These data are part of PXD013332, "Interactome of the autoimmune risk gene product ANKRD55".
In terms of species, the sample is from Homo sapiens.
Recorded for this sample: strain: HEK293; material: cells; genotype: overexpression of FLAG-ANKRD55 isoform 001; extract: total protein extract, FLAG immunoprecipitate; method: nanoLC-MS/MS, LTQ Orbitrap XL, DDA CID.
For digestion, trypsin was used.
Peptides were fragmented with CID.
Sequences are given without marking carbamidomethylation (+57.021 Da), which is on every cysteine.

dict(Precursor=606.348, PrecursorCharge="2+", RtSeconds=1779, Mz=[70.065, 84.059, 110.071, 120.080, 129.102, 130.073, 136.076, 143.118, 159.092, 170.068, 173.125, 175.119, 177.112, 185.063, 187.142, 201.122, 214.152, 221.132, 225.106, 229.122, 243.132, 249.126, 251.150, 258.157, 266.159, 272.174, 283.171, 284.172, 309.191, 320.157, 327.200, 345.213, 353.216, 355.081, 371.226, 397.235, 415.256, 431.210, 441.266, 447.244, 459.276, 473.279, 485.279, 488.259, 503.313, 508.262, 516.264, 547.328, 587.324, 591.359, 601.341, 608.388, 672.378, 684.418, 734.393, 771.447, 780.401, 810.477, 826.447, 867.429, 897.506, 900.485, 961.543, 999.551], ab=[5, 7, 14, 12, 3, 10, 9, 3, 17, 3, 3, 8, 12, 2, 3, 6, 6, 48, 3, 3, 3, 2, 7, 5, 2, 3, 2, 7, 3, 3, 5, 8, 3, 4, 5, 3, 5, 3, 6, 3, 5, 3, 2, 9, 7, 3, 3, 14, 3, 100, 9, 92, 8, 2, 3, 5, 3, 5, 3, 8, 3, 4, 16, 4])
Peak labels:
y1+: 175.119
y5+: 488.259
y6+: 601.341
y7+: 672.378
y8+: 771.447
y9+: 900.485
y10+: 999.551
b4+: 441.266
Candidate: LVVEVALGNAAR 0.90
PTMs: none; Formula: C53H94N16O16; Theoretical neutral mass: 1210.7034 Da; Matched intensity: 10%; Cleavages seen: 7 of 11; Measured neutral mass: 1210.681 Da; Residues the ladder does not order: L1-V2, G8-A11